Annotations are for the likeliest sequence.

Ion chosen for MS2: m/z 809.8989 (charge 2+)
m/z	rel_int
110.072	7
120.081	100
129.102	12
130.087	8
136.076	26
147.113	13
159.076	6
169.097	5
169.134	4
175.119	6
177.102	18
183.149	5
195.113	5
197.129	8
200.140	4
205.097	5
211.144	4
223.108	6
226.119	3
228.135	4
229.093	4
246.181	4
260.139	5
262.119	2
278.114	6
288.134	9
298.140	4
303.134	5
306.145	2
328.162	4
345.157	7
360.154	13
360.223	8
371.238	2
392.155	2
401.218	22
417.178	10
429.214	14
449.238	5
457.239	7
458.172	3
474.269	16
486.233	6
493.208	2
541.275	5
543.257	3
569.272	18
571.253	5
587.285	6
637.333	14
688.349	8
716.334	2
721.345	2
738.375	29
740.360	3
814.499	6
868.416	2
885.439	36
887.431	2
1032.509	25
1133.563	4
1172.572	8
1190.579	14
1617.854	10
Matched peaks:
147.113	y1 +K
246.181	y2 +V
360.223	y3 +N
474.269	y4 +N
637.333	y5 +Y
738.375	y6 +T
885.439	y7 +F
1032.509	y8 +F
1133.563	y9 +T
1190.579	y10 +G
429.214	b4
486.233	b5 +G
587.285	b6 +T
129.102	y1-18
130.087	y1-17
457.239	y4-17
721.345	y6-17
868.416	y7-17
1172.572	y10-18
569.272	b6-18
716.334	b7-18
197.129	a2
401.218	a4
159.076	int GT
177.102	int GF-28
205.097	int GF
229.093	int NN
262.119	int GFG
278.114	int YN
288.134	int FGT-18
306.145	int FGT
328.162	int NNV
392.155	int YNN
493.208	int TYNN
120.081	imm. F
136.076	imm. Y
Top candidate: [Gln->pyro-Glu]-QIGFGTFFTYNNVK (confidence 0.99)
Elemental formula: C78H107N17O21 | Calculated mass: 1617.7827 Da | Bonds covered: 10 of 13 | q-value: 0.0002 | Order taken from the database: Q1-F4

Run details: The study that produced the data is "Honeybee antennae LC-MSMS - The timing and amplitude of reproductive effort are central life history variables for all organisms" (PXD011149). Origin (species): Apis mellifera. The sample was digested using trypsin. MS used: Q Exactive.